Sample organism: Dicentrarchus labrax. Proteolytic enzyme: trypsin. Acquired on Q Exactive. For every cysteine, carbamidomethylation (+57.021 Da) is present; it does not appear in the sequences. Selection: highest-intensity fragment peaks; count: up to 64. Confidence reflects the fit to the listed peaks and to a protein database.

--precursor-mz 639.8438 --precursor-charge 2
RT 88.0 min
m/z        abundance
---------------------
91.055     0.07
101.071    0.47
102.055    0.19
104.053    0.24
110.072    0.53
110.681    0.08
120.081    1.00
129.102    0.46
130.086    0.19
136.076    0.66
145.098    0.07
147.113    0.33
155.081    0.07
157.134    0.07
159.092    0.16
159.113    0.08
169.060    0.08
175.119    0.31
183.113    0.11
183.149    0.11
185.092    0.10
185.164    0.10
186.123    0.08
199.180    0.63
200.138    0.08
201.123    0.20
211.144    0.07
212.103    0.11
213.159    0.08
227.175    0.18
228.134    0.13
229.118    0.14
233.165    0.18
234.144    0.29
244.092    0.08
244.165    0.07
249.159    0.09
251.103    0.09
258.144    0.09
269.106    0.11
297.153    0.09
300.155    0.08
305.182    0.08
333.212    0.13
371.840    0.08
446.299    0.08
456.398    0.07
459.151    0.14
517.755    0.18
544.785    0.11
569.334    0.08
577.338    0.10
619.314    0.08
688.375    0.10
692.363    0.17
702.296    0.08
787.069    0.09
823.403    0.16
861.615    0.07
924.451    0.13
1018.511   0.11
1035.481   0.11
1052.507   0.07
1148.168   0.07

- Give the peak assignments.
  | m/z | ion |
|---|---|
| 199.180 | a2 |
| 101.071 | immonium Q |
| 129.102 | y1-H2O |
| 147.113 | y1 |
| 234.144 | y2 |
| 104.053 | immonium M |
| 130.086 | y1-NH3 |
| 227.175 | b2 |
| 517.755 | y9-H2O++ |
| 692.363 | y6 |
| 823.403 | y7 |
| 924.451 | y8 |
| 333.212 | y3 |
| 1035.481 | y9-NH3 |
| 577.338 | y5 |
| 446.299 | y4 |
| 1052.507 | y9 |

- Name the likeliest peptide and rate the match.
  LLQTMDMIVSK (0.99)

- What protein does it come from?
  Golgi pH regulator (si:ch73-390b10.2, A0A8C4E7N8), residues 229 to 239.

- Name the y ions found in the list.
  y1, y2, y3, y4, y5, y6, y7, y8 and y9.